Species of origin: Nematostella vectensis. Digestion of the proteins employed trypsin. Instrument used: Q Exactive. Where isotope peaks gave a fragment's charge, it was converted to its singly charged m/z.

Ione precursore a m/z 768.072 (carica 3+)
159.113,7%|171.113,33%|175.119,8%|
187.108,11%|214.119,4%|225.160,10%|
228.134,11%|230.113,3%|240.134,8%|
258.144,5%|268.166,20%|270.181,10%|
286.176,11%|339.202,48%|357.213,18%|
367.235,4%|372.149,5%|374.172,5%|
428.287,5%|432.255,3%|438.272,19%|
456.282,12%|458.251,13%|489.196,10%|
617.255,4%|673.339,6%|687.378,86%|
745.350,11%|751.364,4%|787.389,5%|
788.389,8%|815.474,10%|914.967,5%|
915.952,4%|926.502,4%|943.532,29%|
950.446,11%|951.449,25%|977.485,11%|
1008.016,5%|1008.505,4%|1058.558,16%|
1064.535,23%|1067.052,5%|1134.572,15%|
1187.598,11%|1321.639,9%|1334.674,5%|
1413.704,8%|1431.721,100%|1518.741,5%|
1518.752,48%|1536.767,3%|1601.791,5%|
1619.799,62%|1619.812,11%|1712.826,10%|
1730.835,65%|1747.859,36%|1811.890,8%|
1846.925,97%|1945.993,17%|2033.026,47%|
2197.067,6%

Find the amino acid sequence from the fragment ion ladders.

With m/z 768.072 and charge 3+, the precursor has a neutral mass of 2301.194 Da.

Beginning at water plus a proton (19.018), read the y ions from the C-terminus:
y1 175.119: +156.101 = R
y? 432.255: +257.136 = a gap that fits A + W, or E + K, or R + T (order open)
y? 687.378: +255.123 = an open gap
y? 815.474: +128.096 = K
y? 943.532: +128.058 = Q
y? 1058.558: +115.026 = D
y? 1187.598: +129.040 = E
y? 1334.674: +147.076 = F
y? 1431.721: +97.047 = P
y? 1518.752: +87.031 = S
y? 1619.799: +101.047 = T
y? 1747.859: +128.060 = Q
y? 1846.925: +99.066 = V
y? 1945.993: +99.068 = V
y? 2033.026: +87.033 = S
From the final y ion to the whole peptide (MH+): 269.18 = a gap that fits L/I + R (order open)

Start at 1.007 (a proton) and follow the b series from the N-terminus:
b2 171.113: +170.106 = a gap that fits A + V, or G + L/I (order open)
b3 270.181: +99.068 = V
b4 357.213: +87.032 = S
b5 456.282: +99.069 = V

Putting the steps together: <gap 170.106>VSVVQTSPFEDQK<gap 255.123><gap 257.136>R. This is not a full sequence.

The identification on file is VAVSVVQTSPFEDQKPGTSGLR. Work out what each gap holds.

170.106: VA, 170.106 by calculation
255.123: PGT, 255.122 by calculation
257.136: SGL, 257.138 by calculation
Total: 2301.196 Da calculated, 2301.194 Da from the precursor.

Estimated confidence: high, 99%
Peak annotations: 175.119: y1 +R, 432.255: y4 +SGL, 687.378: y7 +PGT, 815.474: y8 +K, 943.532: y9 +Q, 1058.558: y10 +D, 1187.598: y11 +E, 1334.674: y12 +F, 1431.721: y13 +P, 1518.752: y14 +S, 1619.799: y15 +T, 1747.859: y16 +Q, 1846.925: y17 +V, 1945.993: y18 +V, 2033.026: y19 +S, 171.113: b2 +VA, 270.181: b3 +V, 357.213: b4 +S, 456.282: b5 +V, 1008.016: b20^2, 926.502: y9-NH3, 1413.704: y13-H2O, 751.364: y14-NH3^2, 1601.791: y15-H2O, 1730.835: y16-NH3, 914.967: y17-H2O^2, 1008.505: y19-NH3^2, 339.202: b4-H2O, 438.272: b5-H2O, 428.287: a5, 159.113: int. VS-CO, 187.108: int. VS, 228.134: int. VQ, 230.113: int. QT, 240.134: int. AVS-H2O, 258.144: int. AVS, 268.166: int. VSV-H2O, 286.176: int. VSV, 374.172: int. PFE, 489.196: int. PFED, 617.255: int. PFEDQ, 745.350: int. PFEDQK